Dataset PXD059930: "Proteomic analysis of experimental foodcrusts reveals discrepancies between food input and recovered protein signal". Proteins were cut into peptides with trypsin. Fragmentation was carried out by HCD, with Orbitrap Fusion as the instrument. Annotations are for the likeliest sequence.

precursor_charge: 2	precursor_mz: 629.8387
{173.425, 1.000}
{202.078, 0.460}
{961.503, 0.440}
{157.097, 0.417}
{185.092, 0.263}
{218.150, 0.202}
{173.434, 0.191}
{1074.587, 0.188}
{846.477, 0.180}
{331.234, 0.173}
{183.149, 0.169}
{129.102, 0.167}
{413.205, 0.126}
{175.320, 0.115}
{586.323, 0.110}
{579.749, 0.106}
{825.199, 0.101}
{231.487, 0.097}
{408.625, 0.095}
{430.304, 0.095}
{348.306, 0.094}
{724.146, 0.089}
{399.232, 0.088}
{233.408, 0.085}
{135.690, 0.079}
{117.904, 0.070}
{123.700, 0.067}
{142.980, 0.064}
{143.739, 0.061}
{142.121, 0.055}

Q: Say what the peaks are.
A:
y1-H2O	129.102
a2	157.097
b2	185.092
y2	218.150
y3	331.234
b4	413.205
y4	430.304
y11^2	586.323
y8	846.477
y9	961.503
y10	1074.587

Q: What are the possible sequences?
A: SPLDGMDIVLAK (99%)

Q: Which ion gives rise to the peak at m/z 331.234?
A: That's y3 at m/z 331.234, in other words the last 3 residues (LAK), charge 1+.